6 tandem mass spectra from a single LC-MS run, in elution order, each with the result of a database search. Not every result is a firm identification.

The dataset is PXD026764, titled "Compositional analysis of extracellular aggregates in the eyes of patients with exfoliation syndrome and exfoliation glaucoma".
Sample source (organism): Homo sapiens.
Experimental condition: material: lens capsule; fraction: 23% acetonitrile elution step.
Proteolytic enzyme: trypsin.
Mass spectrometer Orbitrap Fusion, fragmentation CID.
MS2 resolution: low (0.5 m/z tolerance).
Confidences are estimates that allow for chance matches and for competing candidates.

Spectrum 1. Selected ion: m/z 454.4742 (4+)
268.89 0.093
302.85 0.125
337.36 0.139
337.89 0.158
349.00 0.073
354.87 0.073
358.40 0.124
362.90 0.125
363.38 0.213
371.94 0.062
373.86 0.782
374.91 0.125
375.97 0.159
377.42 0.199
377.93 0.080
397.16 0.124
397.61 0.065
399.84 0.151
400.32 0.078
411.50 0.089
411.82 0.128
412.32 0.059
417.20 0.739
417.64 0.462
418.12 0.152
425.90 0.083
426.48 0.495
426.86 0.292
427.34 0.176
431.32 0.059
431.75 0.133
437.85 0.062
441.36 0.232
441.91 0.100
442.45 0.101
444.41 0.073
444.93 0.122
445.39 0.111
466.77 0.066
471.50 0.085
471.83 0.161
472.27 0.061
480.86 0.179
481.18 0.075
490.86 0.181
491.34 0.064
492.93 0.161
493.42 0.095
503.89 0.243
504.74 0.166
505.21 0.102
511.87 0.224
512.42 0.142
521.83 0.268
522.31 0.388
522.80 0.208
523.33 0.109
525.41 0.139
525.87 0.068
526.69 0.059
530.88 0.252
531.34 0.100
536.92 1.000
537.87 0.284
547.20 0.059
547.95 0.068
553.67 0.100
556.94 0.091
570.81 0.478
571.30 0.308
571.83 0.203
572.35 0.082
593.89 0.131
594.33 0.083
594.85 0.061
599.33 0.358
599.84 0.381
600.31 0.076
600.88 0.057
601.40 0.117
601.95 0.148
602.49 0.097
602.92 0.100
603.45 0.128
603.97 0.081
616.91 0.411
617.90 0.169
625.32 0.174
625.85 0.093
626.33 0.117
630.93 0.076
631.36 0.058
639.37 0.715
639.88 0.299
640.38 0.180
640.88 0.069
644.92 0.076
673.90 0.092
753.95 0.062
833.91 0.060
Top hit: (+229.16)-C(+57.02)NIHQVC(+57.02)HYAQR (prob. 98%)
Calculated monoisotopic mass: 1813.8667 Da; Share of listed intensity explained: 31%; Bonds covered: 7 of 11; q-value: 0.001; Neutral mass: 1813.868 Da; Peptide ends: one end was not made by the enzyme
Peak assignments: 302.85 -> y2 | 373.86 -> y3 | 374.91 -> y3 13C | 417.20 -> y6^2 | 503.89 -> b2 | 536.92 -> y4 | 537.87 -> y4 13C | 570.81 -> b7^2 | 599.84 -> y9^2 | 616.91 -> b3 | 617.90 -> b3 13C | 639.37 -> b8^2

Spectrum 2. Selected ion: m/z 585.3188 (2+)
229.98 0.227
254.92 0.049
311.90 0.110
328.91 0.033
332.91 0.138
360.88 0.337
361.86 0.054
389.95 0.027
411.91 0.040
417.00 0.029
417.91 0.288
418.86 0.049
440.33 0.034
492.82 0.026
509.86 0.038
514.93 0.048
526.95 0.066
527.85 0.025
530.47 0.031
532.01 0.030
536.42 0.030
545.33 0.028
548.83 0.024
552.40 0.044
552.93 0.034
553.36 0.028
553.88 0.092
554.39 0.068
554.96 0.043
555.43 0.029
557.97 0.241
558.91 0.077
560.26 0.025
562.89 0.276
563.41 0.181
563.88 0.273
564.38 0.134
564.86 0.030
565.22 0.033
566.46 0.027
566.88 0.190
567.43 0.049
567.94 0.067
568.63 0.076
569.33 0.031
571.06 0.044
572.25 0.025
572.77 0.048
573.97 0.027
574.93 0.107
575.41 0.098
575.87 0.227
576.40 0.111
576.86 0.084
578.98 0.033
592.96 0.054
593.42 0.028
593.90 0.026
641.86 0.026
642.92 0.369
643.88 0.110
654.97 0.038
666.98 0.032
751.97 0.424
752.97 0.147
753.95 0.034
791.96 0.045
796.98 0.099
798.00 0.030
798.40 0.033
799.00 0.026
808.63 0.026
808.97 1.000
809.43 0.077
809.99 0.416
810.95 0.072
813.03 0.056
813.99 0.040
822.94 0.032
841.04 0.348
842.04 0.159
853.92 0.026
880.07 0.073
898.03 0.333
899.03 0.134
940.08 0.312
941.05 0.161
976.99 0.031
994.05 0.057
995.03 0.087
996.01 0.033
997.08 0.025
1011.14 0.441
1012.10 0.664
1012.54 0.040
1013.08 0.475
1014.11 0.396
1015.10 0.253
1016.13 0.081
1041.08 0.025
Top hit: (+229.16)-MGPAGPTGPR (prob. 95%)
Calculated monoisotopic mass: 1168.6226 Da; Share of listed intensity explained: 43%; Bonds covered: 7 of 9; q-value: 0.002; Neutral mass: 1168.623 Da; Peptide ends: one end was not made by the enzyme
Peak assignments: 311.90 -> y3-17 | 328.91 -> y3 | 332.91 -> a1 | 360.88 -> b1 | 361.86 -> b1 13C | 389.95 -> a2 | 411.91 -> y4-18 | 417.91 -> b2 | 418.86 -> b2 13C | 509.86 -> y5-17 | 514.93 -> b3 | 526.95 -> y5 | 527.85 -> y5 13C | 557.97 -> a4 | 566.88 -> y6-17 | 575.87 -> parent-18^2 | 642.92 -> b5 | 643.88 -> b5 13C | 654.97 -> y7 | 751.97 -> y8 | 752.97 -> y8 13C | 808.97 -> y9 | 841.04 -> b7 | 842.04 -> b7 13C | 880.07 -> b8-18 | 898.03 -> b8 | 899.03 -> b8 13C | 995.03 -> b9 | 996.01 -> b9 13C

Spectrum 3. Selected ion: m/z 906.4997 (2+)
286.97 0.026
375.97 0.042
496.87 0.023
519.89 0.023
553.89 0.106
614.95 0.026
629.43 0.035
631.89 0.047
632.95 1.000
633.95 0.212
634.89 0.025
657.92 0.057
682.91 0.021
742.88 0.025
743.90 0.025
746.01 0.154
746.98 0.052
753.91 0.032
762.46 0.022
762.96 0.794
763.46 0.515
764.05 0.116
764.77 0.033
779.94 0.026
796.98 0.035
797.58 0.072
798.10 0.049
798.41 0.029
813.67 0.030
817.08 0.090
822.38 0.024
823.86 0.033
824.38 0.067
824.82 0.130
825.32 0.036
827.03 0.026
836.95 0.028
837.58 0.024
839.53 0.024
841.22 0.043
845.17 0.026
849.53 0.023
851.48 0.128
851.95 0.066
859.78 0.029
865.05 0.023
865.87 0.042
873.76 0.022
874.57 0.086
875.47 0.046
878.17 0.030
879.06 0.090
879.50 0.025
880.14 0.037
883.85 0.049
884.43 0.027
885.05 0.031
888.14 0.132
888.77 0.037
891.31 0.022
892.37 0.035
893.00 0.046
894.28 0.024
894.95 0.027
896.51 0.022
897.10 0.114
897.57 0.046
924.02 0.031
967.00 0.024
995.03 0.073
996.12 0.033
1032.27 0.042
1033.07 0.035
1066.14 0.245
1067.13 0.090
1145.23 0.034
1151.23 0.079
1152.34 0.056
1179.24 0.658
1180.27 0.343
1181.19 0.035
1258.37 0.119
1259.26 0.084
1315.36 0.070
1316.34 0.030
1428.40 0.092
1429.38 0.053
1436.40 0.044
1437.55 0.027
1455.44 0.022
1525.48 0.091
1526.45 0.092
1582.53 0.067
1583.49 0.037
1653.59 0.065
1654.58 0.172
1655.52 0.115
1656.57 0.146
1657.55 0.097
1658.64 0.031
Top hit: (+229.16)-GPP(+15.99)GP(+15.99)P(+15.99)GSAALP(+15.99)GSK(+229.16) (prob. 85%)
Calculated monoisotopic mass: 1810.9831 Da; Share of listed intensity explained: 58%; Bonds covered: 12 of 14; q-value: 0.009; Neutral mass: 1810.985 Da
Peak assignments: 286.97 -> b1 | 375.97 -> y1 | 496.87 -> b3 | 519.89 -> y3 | 553.89 -> b4 | 614.95 -> y4-18 | 632.95 -> y4 | 633.95 -> y4 13C | 746.01 -> y5 | 746.98 -> y5 13C | 762.96 -> y14^2 | 817.08 -> y6 | 888.14 -> y7 | 897.10 -> parent-18^2 | 924.02 -> b8 | 1032.27 -> y9 | 1066.14 -> b10 | 1067.13 -> b10 13C | 1145.23 -> y10 | 1151.23 -> a11 | 1179.24 -> b11 | 1180.27 -> b11 13C | 1258.37 -> y11 | 1259.26 -> y11 13C | 1315.36 -> y12 | 1316.34 -> y12 13C | 1428.40 -> y13 | 1429.38 -> y13 13C | 1436.40 -> b14 | 1437.55 -> b14 13C | 1525.48 -> y14 | 1526.45 -> y14 13C

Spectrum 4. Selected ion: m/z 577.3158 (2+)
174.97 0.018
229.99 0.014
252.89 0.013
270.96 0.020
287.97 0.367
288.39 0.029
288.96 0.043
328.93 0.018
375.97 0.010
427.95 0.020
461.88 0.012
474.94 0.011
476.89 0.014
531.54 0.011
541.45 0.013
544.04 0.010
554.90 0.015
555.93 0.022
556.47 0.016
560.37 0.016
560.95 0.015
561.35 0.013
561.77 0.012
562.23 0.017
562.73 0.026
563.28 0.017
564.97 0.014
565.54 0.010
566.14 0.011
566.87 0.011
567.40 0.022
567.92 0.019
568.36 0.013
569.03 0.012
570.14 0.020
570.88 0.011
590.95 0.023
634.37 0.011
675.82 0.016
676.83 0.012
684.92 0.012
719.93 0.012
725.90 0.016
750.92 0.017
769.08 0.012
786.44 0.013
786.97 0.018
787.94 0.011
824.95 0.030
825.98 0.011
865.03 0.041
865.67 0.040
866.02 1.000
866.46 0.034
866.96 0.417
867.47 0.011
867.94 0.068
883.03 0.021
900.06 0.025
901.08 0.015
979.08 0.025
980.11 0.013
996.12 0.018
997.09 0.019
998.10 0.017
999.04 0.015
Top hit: (+229.16)-VVYC(+57.02)DIR (prob. 35%)
Neutral mass: 1152.617 Da
Peak assignments: 287.97 -> y2 | 427.95 -> b2 | 590.95 -> b3 | 824.95 -> y6 | 825.98 -> y6 13C | 866.02 -> b5 | 979.08 -> b6 | 980.11 -> b6 13C

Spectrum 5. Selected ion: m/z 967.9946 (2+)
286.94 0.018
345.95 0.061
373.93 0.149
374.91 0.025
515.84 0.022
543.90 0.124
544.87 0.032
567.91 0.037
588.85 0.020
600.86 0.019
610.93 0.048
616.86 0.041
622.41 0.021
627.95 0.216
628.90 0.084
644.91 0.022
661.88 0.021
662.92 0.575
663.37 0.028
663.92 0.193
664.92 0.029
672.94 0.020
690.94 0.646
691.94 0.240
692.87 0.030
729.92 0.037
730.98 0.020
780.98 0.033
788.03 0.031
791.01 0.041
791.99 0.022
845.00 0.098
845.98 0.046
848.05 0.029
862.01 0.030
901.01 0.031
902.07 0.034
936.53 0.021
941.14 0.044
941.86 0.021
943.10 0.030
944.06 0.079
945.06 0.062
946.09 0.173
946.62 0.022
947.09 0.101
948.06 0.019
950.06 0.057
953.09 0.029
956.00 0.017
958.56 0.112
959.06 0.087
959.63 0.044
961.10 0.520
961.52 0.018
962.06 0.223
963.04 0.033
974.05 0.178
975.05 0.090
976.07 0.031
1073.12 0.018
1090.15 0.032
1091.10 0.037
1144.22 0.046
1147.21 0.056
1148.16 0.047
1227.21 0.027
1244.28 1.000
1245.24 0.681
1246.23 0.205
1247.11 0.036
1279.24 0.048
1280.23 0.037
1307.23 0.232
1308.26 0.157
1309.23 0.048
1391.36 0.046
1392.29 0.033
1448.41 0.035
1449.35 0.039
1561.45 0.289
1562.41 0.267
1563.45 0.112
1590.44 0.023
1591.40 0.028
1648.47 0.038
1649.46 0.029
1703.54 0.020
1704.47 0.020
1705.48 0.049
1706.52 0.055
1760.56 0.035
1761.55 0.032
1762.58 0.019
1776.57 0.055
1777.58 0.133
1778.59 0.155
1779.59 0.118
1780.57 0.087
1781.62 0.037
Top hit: (+229.16)-GSP(+15.99)GFPGEP(+15.99)GYP(+15.99)GLIGR (prob. 75%)
Neutral mass: 1933.975 Da
Peak assignments: 345.95 -> a2 | 373.93 -> b2 | 374.91 -> b2 13C | 515.84 -> a4 | 543.90 -> b4 | 544.87 -> b4 13C | 610.93 -> y6-17 | 622.41 -> y12^2 | 627.95 -> y6 | 628.90 -> y6 13C | 662.92 -> a5 | 672.94 -> b5-18 | 690.94 -> b5 | 691.94 -> b5 13C | 780.98 -> y15^2 | 788.03 -> b6 | 791.01 -> y7 | 791.99 -> y7 13C | 845.00 -> b7 | 845.98 -> b7 13C | 848.05 -> y8 | 943.10 -> y9-18 | 944.06 -> y9-17 | 946.09 -> a8 | 958.56 -> parent-18^2 | 961.10 -> y9 | 974.05 -> b8 | 975.05 -> b8 13C | 1073.12 -> y10-17 | 1090.15 -> y10 | 1144.22 -> b10 | 1147.21 -> y11 | 1148.16 -> y11 13C | 1227.21 -> y12-17 | 1244.28 -> y12 | 1245.24 -> y12 13C | 1279.24 -> a11 | 1307.23 -> b11 | 1308.26 -> b11 13C | 1391.36 -> y13 | 1448.41 -> y14 | 1449.35 -> a13 | 1561.45 -> y15 | 1562.41 -> y15 13C | 1590.44 -> b14 | 1591.40 -> b14 13C | 1648.47 -> y16 | 1649.46 -> y16 13C | 1703.54 -> b15 | 1704.47 -> b15 13C | 1760.56 -> b16 | 1761.55 -> b16 13C

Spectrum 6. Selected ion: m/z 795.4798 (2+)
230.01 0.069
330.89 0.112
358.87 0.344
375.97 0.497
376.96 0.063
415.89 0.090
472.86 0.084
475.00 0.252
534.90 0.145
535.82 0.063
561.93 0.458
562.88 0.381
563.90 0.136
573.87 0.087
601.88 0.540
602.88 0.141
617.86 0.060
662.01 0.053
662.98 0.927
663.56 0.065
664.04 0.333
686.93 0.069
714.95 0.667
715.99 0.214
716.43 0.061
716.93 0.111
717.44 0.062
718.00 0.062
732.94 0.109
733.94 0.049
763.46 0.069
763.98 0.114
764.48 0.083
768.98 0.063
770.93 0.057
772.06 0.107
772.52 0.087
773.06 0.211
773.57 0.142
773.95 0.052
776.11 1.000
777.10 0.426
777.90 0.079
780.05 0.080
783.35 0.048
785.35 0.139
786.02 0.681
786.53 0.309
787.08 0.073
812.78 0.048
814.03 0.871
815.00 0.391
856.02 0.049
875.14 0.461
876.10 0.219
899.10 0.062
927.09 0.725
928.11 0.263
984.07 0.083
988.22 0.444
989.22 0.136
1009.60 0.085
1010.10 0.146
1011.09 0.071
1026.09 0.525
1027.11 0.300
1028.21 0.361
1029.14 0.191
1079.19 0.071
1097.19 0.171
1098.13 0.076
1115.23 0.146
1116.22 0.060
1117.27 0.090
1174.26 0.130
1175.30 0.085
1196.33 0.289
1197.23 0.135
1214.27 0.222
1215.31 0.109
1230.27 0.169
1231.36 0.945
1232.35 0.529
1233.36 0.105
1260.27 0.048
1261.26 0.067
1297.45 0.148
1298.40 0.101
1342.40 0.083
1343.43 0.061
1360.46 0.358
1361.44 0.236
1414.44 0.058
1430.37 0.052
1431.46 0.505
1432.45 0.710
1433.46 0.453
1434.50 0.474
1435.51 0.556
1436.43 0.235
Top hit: (+229.16)-Q(+0.98)GGELVITSVK(+229.16) (prob. 99%)
Calculated monoisotopic mass: 1588.9442 Da; Share of listed intensity explained: 59%; Bonds covered: 10 of 10; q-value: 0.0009; Neutral mass: 1588.945 Da
Peak assignments: 330.89 -> a1 | 358.87 -> b1 | 375.97 -> y1 | 376.96 -> y1 13C | 415.89 -> b2 | 472.86 -> b3 | 475.00 -> y2 | 561.93 -> y3 | 573.87 -> a4 | 601.88 -> b4 | 602.88 -> b4 13C | 662.98 -> y4 | 686.93 -> a5 | 714.95 -> b5 | 715.99 -> b5 13C | 776.11 -> y5 | 777.10 -> y5 13C | 786.02 -> parent-18^2 | 814.03 -> b6 | 815.00 -> b6 13C | 875.14 -> y6 | 876.10 -> y6 13C | 899.10 -> a7 | 927.09 -> b7 | 928.11 -> b7 13C | 988.22 -> y7 | 989.22 -> y7 13C | 1010.10 -> b8-18 | 1028.21 -> b8 | 1029.14 -> b8 13C | 1097.19 -> b9-18 | 1115.23 -> b9 | 1116.22 -> b9 13C | 1117.27 -> y8 | 1174.26 -> y9 | 1175.30 -> y9 13C | 1196.33 -> b10-18 | 1214.27 -> b10 | 1215.31 -> b10 13C | 1231.36 -> y10 | 1232.35 -> y10 13C